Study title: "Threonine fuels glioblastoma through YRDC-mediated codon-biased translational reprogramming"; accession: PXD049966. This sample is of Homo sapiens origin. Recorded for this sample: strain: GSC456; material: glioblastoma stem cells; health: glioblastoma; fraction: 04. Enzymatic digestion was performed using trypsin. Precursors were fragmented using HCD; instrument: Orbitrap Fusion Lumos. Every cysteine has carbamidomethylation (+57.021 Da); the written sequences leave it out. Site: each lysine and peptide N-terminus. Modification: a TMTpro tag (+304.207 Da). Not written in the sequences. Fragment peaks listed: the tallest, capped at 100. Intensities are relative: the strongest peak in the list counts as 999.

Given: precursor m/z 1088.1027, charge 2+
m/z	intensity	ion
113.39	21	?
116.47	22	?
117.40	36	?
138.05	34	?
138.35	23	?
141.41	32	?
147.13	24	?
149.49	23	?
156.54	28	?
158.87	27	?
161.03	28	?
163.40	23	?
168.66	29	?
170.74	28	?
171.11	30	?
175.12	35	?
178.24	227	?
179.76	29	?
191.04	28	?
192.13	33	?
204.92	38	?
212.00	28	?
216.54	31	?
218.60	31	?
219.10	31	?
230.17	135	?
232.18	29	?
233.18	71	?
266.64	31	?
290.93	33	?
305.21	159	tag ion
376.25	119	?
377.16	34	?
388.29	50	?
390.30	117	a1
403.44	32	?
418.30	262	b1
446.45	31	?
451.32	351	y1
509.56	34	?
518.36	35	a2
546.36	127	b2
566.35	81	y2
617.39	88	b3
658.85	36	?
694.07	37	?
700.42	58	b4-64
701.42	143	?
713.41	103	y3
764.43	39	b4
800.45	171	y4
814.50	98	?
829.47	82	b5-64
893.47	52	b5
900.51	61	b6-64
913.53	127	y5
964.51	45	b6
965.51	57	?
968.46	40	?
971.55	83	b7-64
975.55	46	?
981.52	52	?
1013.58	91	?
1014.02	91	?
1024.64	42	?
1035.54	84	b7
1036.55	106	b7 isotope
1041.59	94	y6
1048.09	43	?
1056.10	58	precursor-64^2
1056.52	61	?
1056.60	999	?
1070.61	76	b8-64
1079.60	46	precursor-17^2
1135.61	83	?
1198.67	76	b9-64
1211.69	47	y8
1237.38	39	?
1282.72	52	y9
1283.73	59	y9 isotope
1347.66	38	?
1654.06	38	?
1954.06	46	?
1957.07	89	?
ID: IQAM[+15.9949]EAAVQLSFDK
Estimated probability: 0.99
Theoretical neutral mass: 2174.1902 Da; Error: +0.3 ppm; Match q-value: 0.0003; From protein: Gem-associated protein 8 (GEMIN8, Q9NWZ8); Position in protein: 212-225; Precursor neutral mass: 2174.191 Da